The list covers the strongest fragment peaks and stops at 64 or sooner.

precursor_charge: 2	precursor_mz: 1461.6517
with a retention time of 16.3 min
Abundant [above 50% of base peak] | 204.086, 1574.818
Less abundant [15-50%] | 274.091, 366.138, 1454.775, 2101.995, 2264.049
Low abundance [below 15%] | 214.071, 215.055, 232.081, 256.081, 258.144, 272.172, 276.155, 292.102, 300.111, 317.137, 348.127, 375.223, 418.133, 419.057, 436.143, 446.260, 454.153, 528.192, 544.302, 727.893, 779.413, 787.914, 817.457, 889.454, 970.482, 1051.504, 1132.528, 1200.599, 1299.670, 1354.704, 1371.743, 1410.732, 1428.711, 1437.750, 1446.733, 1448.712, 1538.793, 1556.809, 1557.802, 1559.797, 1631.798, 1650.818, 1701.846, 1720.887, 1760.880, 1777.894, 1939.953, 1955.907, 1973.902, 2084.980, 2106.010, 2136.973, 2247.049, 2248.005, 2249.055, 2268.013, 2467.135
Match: C(+57.02)RPINATLAVEK carrying about 1550 Da of N-glycan of unsettled composition, taking the precursor as the M+1 isotope peak
Confidence: highly likely, 90%
Measured neutral mass: 2921.289 Da
Fragment annotation: 204.086 -> HexNAc; 1574.818 -> Y1; 366.138 -> HexHexNAc; 2101.995 -> Y4; 2264.049 -> Y5; 1777.894 -> Y2; 787.914 -> Y1++; 889.454 -> Y2++; 1939.953 -> Y3; 970.482 -> Y3++; 1051.504 -> Y4++; 258.144 -> y2-H2O; 1371.743 -> Y0; 276.155 -> y2; 446.260 -> y4; 375.223 -> y3; 300.111 -> b2-NH3; 317.137 -> b2; 528.192 -> Hex2HexNAc; 1132.528 -> Y5++; 1720.887 -> Y1+Fuc

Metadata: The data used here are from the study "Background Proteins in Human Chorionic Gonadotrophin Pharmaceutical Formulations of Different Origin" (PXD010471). Species sampled: Homo sapiens. The peptides come from proteins digested with trypsin. Instrument: Q Exactive, HCD.